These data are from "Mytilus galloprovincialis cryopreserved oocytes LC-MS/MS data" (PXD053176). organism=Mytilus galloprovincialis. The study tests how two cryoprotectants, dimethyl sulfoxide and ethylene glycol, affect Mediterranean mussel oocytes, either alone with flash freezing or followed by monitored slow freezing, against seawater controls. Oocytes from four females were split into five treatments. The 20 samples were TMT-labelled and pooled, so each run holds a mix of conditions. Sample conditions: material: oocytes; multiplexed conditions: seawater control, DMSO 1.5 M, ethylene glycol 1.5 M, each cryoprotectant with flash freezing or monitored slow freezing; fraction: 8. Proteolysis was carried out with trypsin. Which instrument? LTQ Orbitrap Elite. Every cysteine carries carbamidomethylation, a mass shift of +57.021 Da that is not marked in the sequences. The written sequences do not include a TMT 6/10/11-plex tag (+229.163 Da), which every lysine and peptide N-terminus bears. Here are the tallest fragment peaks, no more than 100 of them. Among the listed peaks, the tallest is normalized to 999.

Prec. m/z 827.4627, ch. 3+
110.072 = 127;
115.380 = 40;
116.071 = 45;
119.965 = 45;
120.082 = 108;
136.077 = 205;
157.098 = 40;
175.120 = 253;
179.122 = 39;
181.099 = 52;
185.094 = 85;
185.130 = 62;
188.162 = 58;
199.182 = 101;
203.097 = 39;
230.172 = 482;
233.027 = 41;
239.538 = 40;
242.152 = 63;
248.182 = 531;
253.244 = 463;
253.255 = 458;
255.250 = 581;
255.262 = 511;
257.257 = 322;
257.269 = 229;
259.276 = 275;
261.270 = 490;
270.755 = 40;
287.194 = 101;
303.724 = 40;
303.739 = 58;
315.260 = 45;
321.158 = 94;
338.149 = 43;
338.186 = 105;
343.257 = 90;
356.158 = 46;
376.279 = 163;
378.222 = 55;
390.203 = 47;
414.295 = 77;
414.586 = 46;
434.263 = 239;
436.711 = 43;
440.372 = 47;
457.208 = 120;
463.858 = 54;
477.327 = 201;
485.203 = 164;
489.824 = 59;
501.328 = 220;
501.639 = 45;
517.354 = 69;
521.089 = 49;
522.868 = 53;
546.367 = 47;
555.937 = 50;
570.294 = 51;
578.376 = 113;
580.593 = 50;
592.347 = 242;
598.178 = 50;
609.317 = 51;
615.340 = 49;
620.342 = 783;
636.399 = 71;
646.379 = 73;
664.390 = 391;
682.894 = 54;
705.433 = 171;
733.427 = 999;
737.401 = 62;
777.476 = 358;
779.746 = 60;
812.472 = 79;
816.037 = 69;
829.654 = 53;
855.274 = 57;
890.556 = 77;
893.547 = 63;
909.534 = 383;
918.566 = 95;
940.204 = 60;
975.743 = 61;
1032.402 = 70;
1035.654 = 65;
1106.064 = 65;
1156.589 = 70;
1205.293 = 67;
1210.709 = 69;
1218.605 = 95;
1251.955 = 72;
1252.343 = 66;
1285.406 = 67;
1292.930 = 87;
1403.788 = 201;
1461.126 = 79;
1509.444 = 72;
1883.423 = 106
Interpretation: GFWIPGSNELLQPSFTTK (confidence 0.99)
Modifications: only the fixed ones
Explained intensity: 30%
Cleavages seen: 9 of 17
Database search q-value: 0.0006
Taxon: Mytilus galloprovincialis
Precursor neutral mass: 2479.366 Da
Identified fragments: y1+ 376.279, y2+ 477.327, y3+ 578.376, y5+ 812.472, y6+ 909.534, b1+ 287.194, b2+ 434.263, b3+ 620.342, b4+ 733.427, a3+ 592.347, a4+ 705.433, internal-PGSN 356.158, internal-PGSNE 485.203, immonium F 120.082, intact tag 230.172